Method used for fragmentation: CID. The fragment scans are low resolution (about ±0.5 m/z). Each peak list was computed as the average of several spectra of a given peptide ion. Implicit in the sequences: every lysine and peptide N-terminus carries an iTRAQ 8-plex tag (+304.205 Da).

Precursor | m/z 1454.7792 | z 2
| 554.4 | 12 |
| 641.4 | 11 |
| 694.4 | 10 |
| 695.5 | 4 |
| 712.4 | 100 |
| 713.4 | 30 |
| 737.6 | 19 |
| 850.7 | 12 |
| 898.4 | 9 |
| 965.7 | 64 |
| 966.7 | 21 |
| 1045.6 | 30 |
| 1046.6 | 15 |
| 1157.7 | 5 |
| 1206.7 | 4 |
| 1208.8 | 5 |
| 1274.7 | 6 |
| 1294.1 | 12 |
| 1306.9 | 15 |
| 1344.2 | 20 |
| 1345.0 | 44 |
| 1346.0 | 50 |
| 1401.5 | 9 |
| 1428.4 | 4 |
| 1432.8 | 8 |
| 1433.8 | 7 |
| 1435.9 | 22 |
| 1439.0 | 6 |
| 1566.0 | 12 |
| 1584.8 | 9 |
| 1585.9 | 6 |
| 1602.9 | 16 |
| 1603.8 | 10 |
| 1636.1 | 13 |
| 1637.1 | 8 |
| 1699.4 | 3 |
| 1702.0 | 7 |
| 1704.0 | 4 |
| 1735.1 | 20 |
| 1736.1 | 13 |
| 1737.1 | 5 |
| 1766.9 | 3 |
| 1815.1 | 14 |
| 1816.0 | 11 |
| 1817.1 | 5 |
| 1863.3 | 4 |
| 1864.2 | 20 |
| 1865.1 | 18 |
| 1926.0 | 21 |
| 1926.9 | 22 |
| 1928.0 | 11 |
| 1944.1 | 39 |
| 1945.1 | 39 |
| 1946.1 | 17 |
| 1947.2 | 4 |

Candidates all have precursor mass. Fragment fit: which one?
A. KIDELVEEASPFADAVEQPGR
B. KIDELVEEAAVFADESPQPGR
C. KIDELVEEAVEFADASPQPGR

Candidate C: KIDELVEEAVEFADASPQPGR. For the b and y ions, the match counts are 11 for A, 13 for B and 18 for C.

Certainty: confident
Matched peaks: {"y5": 554.4, "y6": 641.4, "y7-H2O": 694.4, "y7": 712.4, "y7 isotope": 713.4, "b1": 737.6, "b2": 850.7, "y9": 898.4, "b3": 965.7, "b3 isotope": 966.7, "y10": 1045.6, "y10 isotope": 1046.6, "y11-NH3": 1157.7, "b6": 1306.9, "b7": 1435.9, "y15-H2O": 1584.8, "y15": 1602.9, "y15 isotope": 1603.8, "b9": 1636.1, "b9 isotope": 1637.1, "y16": 1702.0, "b10": 1735.1, "b10 isotope": 1736.1, "y17": 1815.1, "y17 isotope": 1816.0, "b11": 1864.2, "b11 isotope": 1865.1, "y18-H2O": 1926.0, "y18": 1944.1, "y18 isotope": 1945.1}